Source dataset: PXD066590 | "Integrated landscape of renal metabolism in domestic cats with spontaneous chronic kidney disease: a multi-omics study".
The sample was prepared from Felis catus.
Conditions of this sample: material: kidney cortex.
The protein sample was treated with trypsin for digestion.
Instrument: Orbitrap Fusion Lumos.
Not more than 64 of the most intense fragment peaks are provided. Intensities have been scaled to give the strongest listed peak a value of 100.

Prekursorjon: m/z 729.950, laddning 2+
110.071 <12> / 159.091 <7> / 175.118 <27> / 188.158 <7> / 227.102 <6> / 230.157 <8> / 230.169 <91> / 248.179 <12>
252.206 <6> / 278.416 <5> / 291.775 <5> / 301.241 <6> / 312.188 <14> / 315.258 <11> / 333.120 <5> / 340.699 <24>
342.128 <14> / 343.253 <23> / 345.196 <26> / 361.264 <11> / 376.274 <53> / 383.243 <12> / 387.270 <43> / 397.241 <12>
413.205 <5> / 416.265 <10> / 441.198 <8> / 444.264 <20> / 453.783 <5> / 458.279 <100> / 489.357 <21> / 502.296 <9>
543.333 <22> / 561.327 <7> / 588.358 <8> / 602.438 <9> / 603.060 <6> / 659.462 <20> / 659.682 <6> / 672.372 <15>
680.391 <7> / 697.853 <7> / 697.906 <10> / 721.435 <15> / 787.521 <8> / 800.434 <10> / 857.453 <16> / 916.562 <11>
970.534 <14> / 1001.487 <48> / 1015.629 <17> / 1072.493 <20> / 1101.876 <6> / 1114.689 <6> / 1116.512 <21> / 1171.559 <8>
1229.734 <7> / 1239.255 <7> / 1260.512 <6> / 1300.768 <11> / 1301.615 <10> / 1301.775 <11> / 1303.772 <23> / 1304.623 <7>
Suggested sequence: (+229.16)-DVVEQGLLK(+229.16)
Match confidence: very strong
Modifications: a TMT 6/10/11-plex tag on the N-terminus and a TMT 6/10/11-plex tag on K9; Molecular formula: C60[13C]8H117N13[15N]2O19; Share of listed intensity explained: 38%; Bond coverage: 8 of 8; Taxon: Felis catus; Residues whose order the peaks leave open: none
Peak annotations:
y1 376.27
y2 489.36
y3 602.44
y4 659.46
y5 787.52
y6 916.56
y7 1015.63
y8 1114.69
b1 345.20
b2 444.26
b3 543.33
b4 672.37
b5 800.43
b6 857.45
b7 970.53
a2 416.27
p-NH3²⁺ 721.44
cleaved tag 230.17